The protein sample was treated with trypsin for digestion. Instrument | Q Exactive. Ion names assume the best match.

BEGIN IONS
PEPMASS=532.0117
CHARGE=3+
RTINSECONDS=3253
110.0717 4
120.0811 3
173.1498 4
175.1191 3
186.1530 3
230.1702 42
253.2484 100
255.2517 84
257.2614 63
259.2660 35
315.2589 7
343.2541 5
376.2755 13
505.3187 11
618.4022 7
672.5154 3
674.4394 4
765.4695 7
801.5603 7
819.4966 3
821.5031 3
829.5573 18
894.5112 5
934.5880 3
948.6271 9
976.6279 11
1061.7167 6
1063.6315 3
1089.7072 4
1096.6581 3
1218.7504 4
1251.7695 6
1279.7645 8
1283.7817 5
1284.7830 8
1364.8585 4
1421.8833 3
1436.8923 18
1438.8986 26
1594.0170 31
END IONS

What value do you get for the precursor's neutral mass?
Taking the proton mass 1.00728 off the m/z and then multiplying by 3 gives 1593.013 Da.

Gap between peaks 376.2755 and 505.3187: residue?
That is a gap of 129.0432, so it matches glutamate (E) (residue mass 129.0426).

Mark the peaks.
{"y1 +K[TMT6plex]": 376.28, "y2 +E": 505.32, "y3 +I": 618.40, "y4 +F": 765.47, "y5 +E": 894.51, "y6 +K[TMT6plex]": 1251.77, "b1 +[TMT6plex]-L": 343.25, "b3 +K[TMT6plex]E": 829.56, "b4 +F": 976.63, "b5 +I": 1089.71, "b6 +E": 1218.75, "a1": 315.26, "a2": 672.52, "a3": 801.56, "a4": 948.63, "a5": 1061.72, "p": 1594.02, "imm(F)": 120.08, "cleaved tag": 230.17}

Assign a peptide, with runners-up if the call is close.
[TMT6plex]-LK[TMT6plex]EFIEK[TMT6plex]
Assignment confidence: confident

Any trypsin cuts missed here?
No cut occurred after K2, so the count is 1.

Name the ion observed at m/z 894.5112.
The ion at m/z 894.5112 is y5, corresponding to the last 5 residues (EFIEK), charge 1+.